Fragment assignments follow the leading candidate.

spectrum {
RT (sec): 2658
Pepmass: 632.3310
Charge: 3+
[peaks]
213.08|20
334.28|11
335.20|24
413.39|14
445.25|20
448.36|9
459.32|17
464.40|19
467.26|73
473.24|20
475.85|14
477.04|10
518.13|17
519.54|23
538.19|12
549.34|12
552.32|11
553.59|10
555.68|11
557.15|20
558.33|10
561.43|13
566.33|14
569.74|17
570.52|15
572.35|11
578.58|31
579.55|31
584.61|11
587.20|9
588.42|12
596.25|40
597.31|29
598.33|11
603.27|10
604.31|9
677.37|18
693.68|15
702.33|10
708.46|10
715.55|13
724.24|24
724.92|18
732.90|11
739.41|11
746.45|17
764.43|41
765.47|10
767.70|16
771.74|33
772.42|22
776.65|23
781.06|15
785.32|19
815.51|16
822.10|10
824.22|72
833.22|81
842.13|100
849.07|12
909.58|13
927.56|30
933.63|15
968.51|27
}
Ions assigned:
  842.13 y14++
  824.22 b14++
  764.43 y7
  578.58 y10++
  927.56 y8
  968.51 b8
  335.20 y3
  213.08 b2
  785.32 y13++
  464.40 y8++
  677.37 y6
  746.45 y7-H2O
  781.06 b13++
  566.33 b9++
  715.55 b12-H2O++
  549.34 y5
  739.41 b6
  765.47 y7 isotope
  448.36 y4
Candidates, best first: {"VLLSYYTQYSQTISTK": 0.99}
PTMs: none; Molecular formula: C87H135N19O28; Calculated mass: 1893.9724 Da; Bonds covered: 10 of 15; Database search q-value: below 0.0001; From protein: Matrix-remodeling-associated protein 5 (MXRA5, Q9NR99); Residues: 451-466; Observed mass: 1893.971 Da; Residues the ladder does not order: V1-L2, S4-Y6, T7-Q8, T15-K16

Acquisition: Taxon: Homo sapiens. Experimental condition: strain: endometrial stromal cells from menstrual blood; material: conditioned medium (secretome); treatment: sublethal H2O2 oxidative stress (senescent); time: 7 days after oxidative stress; medium: serum-free DMEM/F12, 16 h conditioning. Enzyme used for proteolysis: trypsin. Analysis was carried out on LTQ Orbitrap Velos. Fragment m/z values are accurate only to about 0.5.